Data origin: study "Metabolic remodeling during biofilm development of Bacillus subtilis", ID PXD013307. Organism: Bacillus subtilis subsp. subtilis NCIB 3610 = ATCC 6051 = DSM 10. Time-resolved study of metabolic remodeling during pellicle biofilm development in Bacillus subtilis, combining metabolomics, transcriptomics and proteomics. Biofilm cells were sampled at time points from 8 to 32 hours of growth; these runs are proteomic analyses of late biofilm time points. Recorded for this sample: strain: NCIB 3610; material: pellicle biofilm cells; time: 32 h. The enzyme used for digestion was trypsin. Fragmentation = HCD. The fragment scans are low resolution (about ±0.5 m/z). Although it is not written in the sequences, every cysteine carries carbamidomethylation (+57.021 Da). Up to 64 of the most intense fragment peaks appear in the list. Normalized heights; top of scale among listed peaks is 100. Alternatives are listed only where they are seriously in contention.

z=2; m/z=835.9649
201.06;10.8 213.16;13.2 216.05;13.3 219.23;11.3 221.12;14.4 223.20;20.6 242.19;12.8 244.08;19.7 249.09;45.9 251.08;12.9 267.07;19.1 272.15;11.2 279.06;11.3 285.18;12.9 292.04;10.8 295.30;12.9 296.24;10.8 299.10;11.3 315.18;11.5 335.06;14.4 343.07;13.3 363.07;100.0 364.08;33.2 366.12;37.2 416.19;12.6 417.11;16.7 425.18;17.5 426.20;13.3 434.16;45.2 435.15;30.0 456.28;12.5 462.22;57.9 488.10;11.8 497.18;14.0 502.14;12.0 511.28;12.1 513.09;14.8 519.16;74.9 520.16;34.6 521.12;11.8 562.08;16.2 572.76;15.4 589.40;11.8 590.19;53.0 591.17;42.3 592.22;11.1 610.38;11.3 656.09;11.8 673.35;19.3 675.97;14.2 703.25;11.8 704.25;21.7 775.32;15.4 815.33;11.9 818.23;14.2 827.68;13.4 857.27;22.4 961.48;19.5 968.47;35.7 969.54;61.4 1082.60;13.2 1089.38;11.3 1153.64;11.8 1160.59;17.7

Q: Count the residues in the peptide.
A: Length: 16 residues.

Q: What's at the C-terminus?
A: K = lysine.

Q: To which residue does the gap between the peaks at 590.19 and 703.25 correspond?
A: The separation is 113.06, consistent with leucine or isoleucine (L/I) at residue mass 113.08.

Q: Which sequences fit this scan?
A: [Gln->pyro-Glu]-QHNVGAIPVVEQGVLK
Estimated confidence: 0.99

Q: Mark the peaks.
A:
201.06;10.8[none] 213.16;13.2[none] 216.05;13.3[none] 219.23;11.3[none] 221.12;14.4[a(2)] 223.20;20.6[none] 242.19;12.8[y(2)-H2O] 244.08;19.7[none] 249.09;45.9[b(2)] 251.08;12.9[none] 267.07;19.1[none] 272.15;11.2[none] 279.06;11.3[none] 285.18;12.9[none] 292.04;10.8[none] 295.30;12.9[none] 296.24;10.8[none] 299.10;11.3[none] 315.18;11.5[none] 335.06;14.4[a(3)] 343.07;13.3[none] 363.07;100.0[b(3)] 364.08;33.2[b(3) isotope] 366.12;37.2[none] 416.19;12.6[y(4)] 417.11;16.7[none] 425.18;17.5[none] 426.20;13.3[none] 434.16;45.2[a(4)] 435.15;30.0[none] 456.28;12.5[none] 462.22;57.9[b(4)] 488.10;11.8[none] 497.18;14.0[none] 502.14;12.0[b(5)-NH3] 511.28;12.1[none] 513.09;14.8[none] 519.16;74.9[b(5)] 520.16;34.6[b(5) isotope] 521.12;11.8[none] 562.08;16.2[none] 572.76;15.4[none] 589.40;11.8[none] 590.19;53.0[b(6)] 591.17;42.3[none] 592.22;11.1[none] 610.38;11.3[none] 656.09;11.8[none] 673.35;19.3[y(6)] 675.97;14.2[none] 703.25;11.8[b(7)] 704.25;21.7[none] 775.32;15.4[none] 815.33;11.9[none] 818.23;14.2[none] 827.68;13.4[none] 857.27;22.4[none] 961.48;19.5[none] 968.47;35.7[y(9)] 969.54;61.4[none] 1082.60;13.2[none] 1089.38;11.3[none] 1153.64;11.8[none] 1160.59;17.7[none]

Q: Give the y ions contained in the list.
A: y4, y6 and y9.